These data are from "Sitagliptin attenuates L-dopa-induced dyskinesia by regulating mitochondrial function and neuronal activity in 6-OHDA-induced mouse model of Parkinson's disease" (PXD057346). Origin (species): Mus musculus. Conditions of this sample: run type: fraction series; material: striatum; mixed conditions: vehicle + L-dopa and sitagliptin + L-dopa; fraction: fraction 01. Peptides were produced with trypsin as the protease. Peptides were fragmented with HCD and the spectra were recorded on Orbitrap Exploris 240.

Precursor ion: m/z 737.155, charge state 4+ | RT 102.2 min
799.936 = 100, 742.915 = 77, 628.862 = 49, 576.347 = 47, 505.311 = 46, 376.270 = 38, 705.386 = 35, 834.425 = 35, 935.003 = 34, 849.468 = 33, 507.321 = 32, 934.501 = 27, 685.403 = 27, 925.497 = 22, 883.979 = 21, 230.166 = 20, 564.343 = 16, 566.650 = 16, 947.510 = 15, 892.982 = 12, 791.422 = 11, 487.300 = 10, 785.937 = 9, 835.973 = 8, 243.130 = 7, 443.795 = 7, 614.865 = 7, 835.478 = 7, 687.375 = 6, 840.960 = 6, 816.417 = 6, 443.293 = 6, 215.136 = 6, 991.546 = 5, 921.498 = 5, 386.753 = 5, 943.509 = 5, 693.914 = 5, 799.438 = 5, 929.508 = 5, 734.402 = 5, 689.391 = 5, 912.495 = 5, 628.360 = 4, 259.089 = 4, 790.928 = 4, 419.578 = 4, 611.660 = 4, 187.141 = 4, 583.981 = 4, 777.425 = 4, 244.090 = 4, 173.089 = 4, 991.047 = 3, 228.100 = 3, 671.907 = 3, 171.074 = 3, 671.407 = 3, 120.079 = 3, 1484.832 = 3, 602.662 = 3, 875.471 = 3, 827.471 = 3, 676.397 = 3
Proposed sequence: (tmt)-ANK(tmt)LQNELDNVSTLLEEAEK(tmt) (confidence 0.99)
PTMs: a TMT 6/10/11-plex tag on the N-terminus, a TMT 6/10/11-plex tag on K3 and a TMT 6/10/11-plex tag on K20
Molecular formula: C119[13C]12H220N29[15N]3O43
Share of listed intensity explained: 84%
Cleavages seen: 17 of 19
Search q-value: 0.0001
From protein: Myosin-10 (Myh10, Q61879)
Neutral mass: 2944.591 Da
Stretches of unproven order: A1-K3
Fragment annotation: 187.141 = internal-TL-CO | 215.136 = internal-TL | 230.166 = intact tag | 243.130 = internal-EL | 244.090 = internal-NE | 259.089 = internal-EE | 376.270 = y1 | 386.753 = b3++ | 443.293 = b4++ | 487.300 = y2-H2O | 505.311 = y2 | 507.321 = b5++ | 564.343 = b6++ | 576.347 = y3 | 628.862 = b7++ | 676.397 = b8-H2O++ | 685.403 = b8++ | 687.375 = y4-H2O | 705.386 = y4 | 734.402 = b9-NH3++ | 742.915 = b9++ | 790.928 = b10-H2O++ | 791.422 = b10-NH3++ | 799.936 = b10++ | 816.417 = y5-H2O | 834.425 = y5 | 840.960 = b11-NH3++ | 849.468 = b11++ | 883.979 = b12-H2O++ | 892.982 = b12++ | 929.508 = y6-H2O | 934.501 = b13-H2O++ | 935.003 = b13-NH3++ | 943.509 = b13++ | 947.510 = y6 | 991.047 = b14-H2O++ | 991.546 = b14-H2O++ isotope | 1484.832 = b9